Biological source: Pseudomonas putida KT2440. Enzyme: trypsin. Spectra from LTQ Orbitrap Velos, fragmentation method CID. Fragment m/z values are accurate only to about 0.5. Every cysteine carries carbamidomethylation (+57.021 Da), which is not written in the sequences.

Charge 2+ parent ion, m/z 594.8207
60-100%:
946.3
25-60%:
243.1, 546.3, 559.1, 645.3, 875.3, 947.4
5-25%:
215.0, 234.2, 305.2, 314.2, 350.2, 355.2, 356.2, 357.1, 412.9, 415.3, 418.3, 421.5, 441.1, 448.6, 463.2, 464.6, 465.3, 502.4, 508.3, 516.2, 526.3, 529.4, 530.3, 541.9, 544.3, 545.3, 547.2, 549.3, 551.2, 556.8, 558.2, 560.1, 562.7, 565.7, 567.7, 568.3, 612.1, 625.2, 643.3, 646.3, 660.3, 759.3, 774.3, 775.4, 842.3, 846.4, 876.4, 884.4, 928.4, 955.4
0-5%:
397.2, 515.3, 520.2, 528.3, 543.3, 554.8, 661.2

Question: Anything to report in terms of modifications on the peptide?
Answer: No, none to report.

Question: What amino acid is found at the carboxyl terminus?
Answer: Lysine, written K.

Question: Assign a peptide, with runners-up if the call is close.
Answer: LEATEVQIASK (prob. 99%)

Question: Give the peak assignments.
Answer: 946.3 y9; 947.4 y9 iso1; 645.3 y6; 243.1 b2; 546.3 y5; 875.3 y8; 774.3 y7; 215.0 a2; 955.4 b9; 928.4 y9-18; 314.2 b3; 547.2 y5 iso1; 876.4 y8 iso1; 646.3 y6 iso1; 884.4 b8; 643.3 b6; 305.2 y3; 544.3 b5; 418.3 y4; 775.4 y7 iso1; 234.2 y2; 415.3 b4; 516.2 a5; 625.2 b6-18; 397.2 b4-18; 528.3 y5-18

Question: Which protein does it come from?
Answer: Translation-related protein (yhiI, Q88CH5), residues 44 to 54.

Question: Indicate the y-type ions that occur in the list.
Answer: y2, y3, y4, y5, y6, y7, y8 and y9.